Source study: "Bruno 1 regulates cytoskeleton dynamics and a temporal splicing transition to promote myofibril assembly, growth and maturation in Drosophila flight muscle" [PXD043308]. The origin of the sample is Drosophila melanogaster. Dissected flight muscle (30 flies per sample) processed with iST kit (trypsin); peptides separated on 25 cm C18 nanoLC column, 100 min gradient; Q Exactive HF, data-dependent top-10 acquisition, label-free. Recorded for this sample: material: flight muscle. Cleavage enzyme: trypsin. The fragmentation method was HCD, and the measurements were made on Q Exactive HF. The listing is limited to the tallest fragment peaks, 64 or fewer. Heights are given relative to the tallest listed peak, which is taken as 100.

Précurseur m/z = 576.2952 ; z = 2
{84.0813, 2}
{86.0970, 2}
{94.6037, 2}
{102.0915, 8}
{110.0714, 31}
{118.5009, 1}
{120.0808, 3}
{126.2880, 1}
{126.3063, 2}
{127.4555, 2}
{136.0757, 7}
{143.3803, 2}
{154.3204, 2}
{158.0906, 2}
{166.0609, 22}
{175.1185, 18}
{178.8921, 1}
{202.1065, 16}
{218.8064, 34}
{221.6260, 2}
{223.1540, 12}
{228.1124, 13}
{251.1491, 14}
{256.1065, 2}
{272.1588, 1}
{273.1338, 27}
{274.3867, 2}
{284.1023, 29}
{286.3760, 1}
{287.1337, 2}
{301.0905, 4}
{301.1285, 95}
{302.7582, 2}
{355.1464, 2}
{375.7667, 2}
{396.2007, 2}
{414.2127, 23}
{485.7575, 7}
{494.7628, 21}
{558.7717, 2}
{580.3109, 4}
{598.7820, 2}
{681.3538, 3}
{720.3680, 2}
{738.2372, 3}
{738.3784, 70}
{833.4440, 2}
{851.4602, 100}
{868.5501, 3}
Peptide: YHLGTYIER, 0.99
Modifications: none; Elemental formula: C53H78N14O15; Monoisotopic mass: 1150.5771 Da; Share of listed intensity explained: 73%; Cleavages seen: 6 of 8; Source protein: 2-oxoglutarate dehydrogenase, mitochondrial (Ogdh1, A8JNU6); Residues: 343-351; Observed mass: 1150.576 Da; Residues whose order the peaks leave open: Y6-E8
Ions assigned: y1 (175.1185), y4 (580.3109), y5 (681.3538), y6 (738.3784), y7 (851.4602), y8++ (494.7628), b2 (301.1285), b3 (414.2127), y1-NH3 (158.0906), y2-NH3 (287.1337), y6-H2O (720.3680), y7-H2O (833.4440), y8-H2O++ (485.7575), b3-H2O (396.2007), a2 (273.1338), internal HL-CO (223.1540), internal HL (251.1491), internal LGT (272.1588), imm(L/I) (86.0970), imm(H) (110.0714), imm(Y) (136.0757)